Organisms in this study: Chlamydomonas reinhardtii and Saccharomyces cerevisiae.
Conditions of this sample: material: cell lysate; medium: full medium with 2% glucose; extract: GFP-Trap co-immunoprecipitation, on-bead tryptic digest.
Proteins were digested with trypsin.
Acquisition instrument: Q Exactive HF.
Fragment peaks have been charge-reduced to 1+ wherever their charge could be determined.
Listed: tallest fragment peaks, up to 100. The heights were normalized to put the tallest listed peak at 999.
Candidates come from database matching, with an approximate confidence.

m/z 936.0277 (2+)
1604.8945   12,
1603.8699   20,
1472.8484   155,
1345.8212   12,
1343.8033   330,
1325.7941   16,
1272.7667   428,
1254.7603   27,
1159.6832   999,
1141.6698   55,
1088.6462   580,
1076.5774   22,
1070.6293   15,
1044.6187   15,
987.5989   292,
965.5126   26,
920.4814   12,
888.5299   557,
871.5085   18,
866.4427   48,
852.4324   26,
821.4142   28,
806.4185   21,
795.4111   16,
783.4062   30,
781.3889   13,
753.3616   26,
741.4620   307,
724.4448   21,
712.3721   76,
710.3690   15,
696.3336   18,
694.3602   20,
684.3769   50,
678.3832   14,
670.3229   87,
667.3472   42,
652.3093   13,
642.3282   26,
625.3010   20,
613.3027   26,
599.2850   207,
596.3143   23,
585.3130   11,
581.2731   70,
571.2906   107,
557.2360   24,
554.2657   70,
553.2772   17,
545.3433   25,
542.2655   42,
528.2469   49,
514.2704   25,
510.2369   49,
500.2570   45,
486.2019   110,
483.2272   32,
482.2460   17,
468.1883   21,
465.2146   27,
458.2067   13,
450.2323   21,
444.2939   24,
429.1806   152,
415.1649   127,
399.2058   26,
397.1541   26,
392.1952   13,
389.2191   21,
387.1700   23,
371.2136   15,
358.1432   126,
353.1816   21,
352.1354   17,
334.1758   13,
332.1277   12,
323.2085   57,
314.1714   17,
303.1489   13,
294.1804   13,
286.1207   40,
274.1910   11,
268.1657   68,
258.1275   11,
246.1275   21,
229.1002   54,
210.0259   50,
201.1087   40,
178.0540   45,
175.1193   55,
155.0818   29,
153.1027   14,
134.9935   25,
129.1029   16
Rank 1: IGPMEAIATVFPVTGLVR - 0.99
Modifications: none; Theoretical neutral mass: 1870.0386 Da; Error: +1.2 ppm; Cleavages seen: 13 of 17; Protein's organism: Saccharomyces cerevisiae; Neutral mass: 1870.041 Da; Residues whose order the peaks leave open: I1-P3, P12-V13, G15-L16
Fragment annotation:
  1159.6832 y11
  1088.6462 y10
  888.5299 y8
  1272.7667 y12
  1343.8033 y13
  741.4620 y7
  987.5989 y9
  599.2850 b6
  1472.8484 y14
  429.1806 PMEA internal
  415.1649 GPME internal
  358.1432 PME internal
  571.2906 a6
  712.3721 b7
  581.2731 b6-18
  268.1657 b3
  1141.6698 y11-18
  175.1193 y1
  229.1002 PM internal
  684.3769 a7
  510.2369 b5-18
  528.2469 b5
  866.4427 b9-18
  500.2570 a5
  542.2655 PMEAI internal
  286.1207 GPM internal
  783.4062 b8
  155.0818 GP internal
  1254.7603 y12-18
  613.3027 PMEAIA internal
  965.5126 b10-18
  399.2058 b4
  545.3433 y5
  444.2939 y4
  694.3602 b7-18
  871.5085 y8-17
  314.1714 EAI internal
  1325.7941 y13-18
  371.2136 a4
  1070.6293 y10-18
  153.1027 b2-18
  332.1277 MEA internal
  274.1910 y2